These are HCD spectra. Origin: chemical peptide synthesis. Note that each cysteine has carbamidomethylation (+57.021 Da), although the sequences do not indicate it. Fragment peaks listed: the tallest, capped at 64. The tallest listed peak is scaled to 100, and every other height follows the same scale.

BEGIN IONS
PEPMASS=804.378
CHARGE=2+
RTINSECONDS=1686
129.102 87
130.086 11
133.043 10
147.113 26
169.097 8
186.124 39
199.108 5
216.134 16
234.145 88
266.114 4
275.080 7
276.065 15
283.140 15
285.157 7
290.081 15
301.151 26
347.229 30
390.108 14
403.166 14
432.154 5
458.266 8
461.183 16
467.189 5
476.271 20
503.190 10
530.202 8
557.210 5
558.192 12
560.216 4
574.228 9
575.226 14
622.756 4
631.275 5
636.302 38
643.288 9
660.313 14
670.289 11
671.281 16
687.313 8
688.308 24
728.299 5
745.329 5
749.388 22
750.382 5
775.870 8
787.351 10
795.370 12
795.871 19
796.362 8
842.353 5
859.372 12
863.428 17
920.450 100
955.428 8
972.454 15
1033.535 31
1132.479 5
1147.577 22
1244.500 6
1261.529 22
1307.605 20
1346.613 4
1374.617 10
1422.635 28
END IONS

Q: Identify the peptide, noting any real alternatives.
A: GKDCNLGNLCEISK (prob. 99%)

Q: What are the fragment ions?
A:
mz,ion
920.450,y8
234.145,y2
129.102,y1-18
186.124,b2
636.302,y5
1033.535,y9
347.229,y3
1422.635,y12
301.151,b3
147.113,y1
688.308,b6
1147.577,y10
1261.529,b11
749.388,y6
476.271,y4
1307.605,y11
795.871,p-17^2
863.428,y7
461.183,b4
671.281,b6-17
216.134,y2-18
276.065,internal-DC
290.081,internal-CE
972.454,b9
283.140,b3-18
403.166,internal-LCE
575.226,b5
660.313,a6
390.108,internal-DCN
859.372,b8
558.192,b5-17
795.370,p-18^2
130.086,y1-17
503.190,internal-DCNL
1374.617,b12
133.043,immonium C(cam)
955.428,b9-17
458.266,y4-18
775.870,y13^2
169.097,b2-17
285.157,internal-NLG
275.080,internal-CN
1244.500,b11-17
728.299,b7-17
1132.479,b10
842.353,b8-17
745.329,b7
557.210,b5-18
622.756,b11-17^2
1346.613,a12